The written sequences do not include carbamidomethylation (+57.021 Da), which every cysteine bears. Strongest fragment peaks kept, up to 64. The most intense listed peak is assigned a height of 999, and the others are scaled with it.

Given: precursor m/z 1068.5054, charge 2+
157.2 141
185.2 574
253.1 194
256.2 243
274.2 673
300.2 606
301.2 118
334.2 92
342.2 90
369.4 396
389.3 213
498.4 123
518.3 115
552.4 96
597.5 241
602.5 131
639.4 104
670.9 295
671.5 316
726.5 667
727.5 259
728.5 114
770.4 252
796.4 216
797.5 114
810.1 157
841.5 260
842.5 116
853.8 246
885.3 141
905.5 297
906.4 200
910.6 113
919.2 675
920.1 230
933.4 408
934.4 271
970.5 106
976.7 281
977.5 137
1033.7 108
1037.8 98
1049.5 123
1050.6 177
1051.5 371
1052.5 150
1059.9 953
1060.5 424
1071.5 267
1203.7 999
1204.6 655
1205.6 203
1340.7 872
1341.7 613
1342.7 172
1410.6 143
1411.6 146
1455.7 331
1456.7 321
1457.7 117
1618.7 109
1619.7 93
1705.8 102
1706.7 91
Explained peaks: 157.2 a2, 185.2 y1 or b2, 256.2 y2, 300.2 b3, 369.4 y3, 498.4 y4, 518.3 b5, 597.5 y5, 602.5 y10++, 670.9 y11++, 726.5 y6, 727.5 y6 isotope, 770.4 b13++, 796.4 b7, 797.5 b7 isotope, 810.1 y13++, 841.5 y7, 842.5 y7 isotope, 853.8 y14++, 905.5 a8, 919.2 y15++, 933.4 b8, 934.4 b8 isotope, 970.5 y8, 976.7 y16++ or b17++, 1049.5 y9-H2O, 1050.6 y9-NH3, 1051.5 b9-H2O, 1059.9 prec-H2O++, 1203.7 y10, 1204.6 y10 isotope, 1340.7 y11, 1341.7 y11 isotope, 1410.6 b12, 1411.6 b12 isotope, 1455.7 y12, 1456.7 y12 isotope, 1618.7 y13, 1619.7 y13 isotope, 1705.8 y14, 1706.7 y14 isotope
Proposed peptide: ALDMSYDHK[Label:13C(6)15N(2)]PEDEVELAR[Label:13C(6)15N(4)], 0.99
Modifications: a heavy SILAC label on K9 and a heavy SILAC label on R18 | Molecular formula: C78[13C]12H140N18[15N]6O33S | Monoisotopic mass: 2134.9960 Da | Precursor mass error: +0.1 ppm | Share of listed intensity explained: 75% | Protein's organism: Homo sapiens | Neutral mass: 2134.996 Da | Residues whose order the peaks leave open: A1-D3, K9-P10, A17-R18

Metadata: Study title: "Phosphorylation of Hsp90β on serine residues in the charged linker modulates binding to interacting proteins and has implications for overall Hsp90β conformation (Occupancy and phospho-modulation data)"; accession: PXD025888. Derived from Homo sapiens. Instrument = Orbitrap Fusion. Expect fragment mass errors of up to 0.5 m/z.